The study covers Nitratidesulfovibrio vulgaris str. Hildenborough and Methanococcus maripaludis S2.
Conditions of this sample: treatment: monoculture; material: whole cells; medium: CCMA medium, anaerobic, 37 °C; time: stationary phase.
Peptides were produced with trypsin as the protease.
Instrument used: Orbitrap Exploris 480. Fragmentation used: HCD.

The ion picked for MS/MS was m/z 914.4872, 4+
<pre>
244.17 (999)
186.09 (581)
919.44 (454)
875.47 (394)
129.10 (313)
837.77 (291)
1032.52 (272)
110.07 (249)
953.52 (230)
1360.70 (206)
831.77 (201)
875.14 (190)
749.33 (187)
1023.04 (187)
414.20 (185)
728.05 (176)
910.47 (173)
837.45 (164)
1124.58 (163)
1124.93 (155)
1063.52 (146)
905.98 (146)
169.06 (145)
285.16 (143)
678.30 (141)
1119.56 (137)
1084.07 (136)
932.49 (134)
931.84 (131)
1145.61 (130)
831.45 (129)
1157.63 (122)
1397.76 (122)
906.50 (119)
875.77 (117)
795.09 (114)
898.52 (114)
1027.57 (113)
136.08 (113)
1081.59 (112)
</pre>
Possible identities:
1. GQVEIKEKLGNEYNFPVVHLSQLLGLAMGMDPK - fairly high, 90%
Modified residues: none | Calculated monoisotopic mass: 3653.8950 Da | Intensity explained: 69% | Bonds covered: 15 of 32 | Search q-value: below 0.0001 | From protein: H(2)/formate:CoB-CoM heterodisulfide,ferredoxin reductase subunit B2 (hdrB2, Q6LYD8) | Protein's organism: Methanococcus maripaludis | Residues the ladder does not order: G1-Q2, I5-Y13, N14-F15, P16-V18, S21-Q22, M28-D31, P32-K33
Fragment matches:
244.17  y2
678.30  y6
749.33  y7
919.44  y9
1032.52  y10
1145.61  y11
1360.70  y13
953.52  y18++
1084.07  y20++
186.09  b2
285.16  b3
414.20  b4
1023.04  b18++
728.05  b19+++
837.45  b22+++
875.14  b23+++
931.84  b25+++
129.10  y1-H2O
169.06  b2-NH3
110.07  immonium H
136.08  immonium Y
875.47  b23+++ 13C